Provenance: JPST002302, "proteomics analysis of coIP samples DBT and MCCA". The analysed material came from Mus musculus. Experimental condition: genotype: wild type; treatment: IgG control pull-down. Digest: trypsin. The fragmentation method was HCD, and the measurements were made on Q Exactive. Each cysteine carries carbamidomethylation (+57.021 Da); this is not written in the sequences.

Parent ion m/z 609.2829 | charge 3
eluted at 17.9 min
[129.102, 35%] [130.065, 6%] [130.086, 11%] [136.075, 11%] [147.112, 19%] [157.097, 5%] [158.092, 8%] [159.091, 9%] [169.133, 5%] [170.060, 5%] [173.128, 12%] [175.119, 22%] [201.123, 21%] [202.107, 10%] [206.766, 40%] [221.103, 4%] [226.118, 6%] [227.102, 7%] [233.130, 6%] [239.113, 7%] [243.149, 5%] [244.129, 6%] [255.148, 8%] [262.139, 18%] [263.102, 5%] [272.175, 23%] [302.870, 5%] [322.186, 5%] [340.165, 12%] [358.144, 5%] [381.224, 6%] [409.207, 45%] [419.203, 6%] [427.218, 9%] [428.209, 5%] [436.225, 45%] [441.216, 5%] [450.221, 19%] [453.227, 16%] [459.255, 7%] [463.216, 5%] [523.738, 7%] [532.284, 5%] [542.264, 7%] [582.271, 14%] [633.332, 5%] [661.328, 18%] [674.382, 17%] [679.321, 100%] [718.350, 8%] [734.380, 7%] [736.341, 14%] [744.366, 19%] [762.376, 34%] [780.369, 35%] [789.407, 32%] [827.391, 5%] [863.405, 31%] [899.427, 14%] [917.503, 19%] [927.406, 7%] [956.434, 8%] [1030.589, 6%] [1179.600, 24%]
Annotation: 175.119 y1 +R | 322.186 y2 +F | 453.227 y3 +M | 582.271 y4 +E | 679.321 y5 +P | 340.165 y5++ | 780.369 y6 +T | 927.406 y7 +M[+15.9949] | 263.102 b2 +FD | 419.203 b3 +R | 532.284 b4 +L | 661.328 b5 +E | 762.376 b6 +T | 899.427 b7 +H | 450.221 b7++ | 523.738 b8++ +M[+15.9949] | 158.092 y1-NH3 | 863.405 y7-CH4SO | 744.366 b6-H2O | 441.216 b7-H2O++ | 633.332 a5 | 734.380 a6 | 358.144 int PEM
Call: FDRLETHM[+15.9949]TPEMFR - confident, 99%
Mods: oxidation on M8
Elemental formula: C79H120N22O24S2
Error: -1.0 ppm
Backbone bonds with an ion: 12 of 13
Protein match: ATP-dependent RNA helicase A (Dhx9, O70133)
Position in protein: 784-797
Protein's organism: Mus musculus
Observed mass: 1824.827 Da